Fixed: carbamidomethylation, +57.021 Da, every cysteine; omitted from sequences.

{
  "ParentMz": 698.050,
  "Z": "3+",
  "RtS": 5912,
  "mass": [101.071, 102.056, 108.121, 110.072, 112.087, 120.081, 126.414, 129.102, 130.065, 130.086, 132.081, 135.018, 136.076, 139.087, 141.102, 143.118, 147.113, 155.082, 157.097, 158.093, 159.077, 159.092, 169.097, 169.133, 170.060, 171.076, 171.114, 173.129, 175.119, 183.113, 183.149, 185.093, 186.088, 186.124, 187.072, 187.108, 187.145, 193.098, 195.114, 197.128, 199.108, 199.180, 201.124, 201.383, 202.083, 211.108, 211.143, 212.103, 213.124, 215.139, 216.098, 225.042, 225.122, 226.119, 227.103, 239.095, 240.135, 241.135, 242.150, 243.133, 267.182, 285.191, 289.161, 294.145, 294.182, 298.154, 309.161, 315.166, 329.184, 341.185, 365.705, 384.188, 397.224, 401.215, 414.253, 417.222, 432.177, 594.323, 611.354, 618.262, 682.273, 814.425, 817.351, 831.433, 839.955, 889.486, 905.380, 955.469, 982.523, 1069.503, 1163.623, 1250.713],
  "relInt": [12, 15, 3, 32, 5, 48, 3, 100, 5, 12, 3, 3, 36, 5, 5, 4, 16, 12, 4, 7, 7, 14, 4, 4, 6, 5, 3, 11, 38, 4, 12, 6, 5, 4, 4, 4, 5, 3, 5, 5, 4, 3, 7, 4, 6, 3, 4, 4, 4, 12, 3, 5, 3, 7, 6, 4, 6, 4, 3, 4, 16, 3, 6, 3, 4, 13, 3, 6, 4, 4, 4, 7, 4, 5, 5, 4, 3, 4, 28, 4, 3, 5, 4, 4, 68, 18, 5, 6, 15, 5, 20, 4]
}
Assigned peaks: 175.12 [y1 +R] | 401.22 [y3 +PE] | 611.35 [y5 +PI] | 1163.62 [y10] | 839.96 [y14^2] | 889.49 [y15^2 +V] | 982.52 [y16^2 +W] | 158.09 [b2^2 +KW] | 414.25 [b3 +V] | 384.19 [y3-NH3] | 594.32 [y5-NH3] | 831.43 [y14-NH3^2] | 298.15 [b2-NH3] | 397.22 [b3-NH3] | 417.22 [PYR internal] | 102.06 [immonium E] | 112.09 [immonium R-NH3] | 136.08 [immonium Y] | 159.09 [immonium W]
Top candidate: KWVPYRVPNNNLPIPER
Conf.: high
Alternatives: none
Elemental formula: C97H150N28O24
Calculated monoisotopic mass: 2091.1378 Da
Backbone bonds with an ion: 7 of 16
Source protein: Adipocyte enhancer-binding protein 1 (AEBP1, Q8IUX7)
Protein positions: 716-732
Measured neutral mass: 2091.128 Da
Order not shown by the fragments: P4-V7, P8-L12, P13-I14, P15-E16

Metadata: The biological source of the sample is Homo sapiens. Cleavage enzyme: trypsin. Fragmentation = HCD.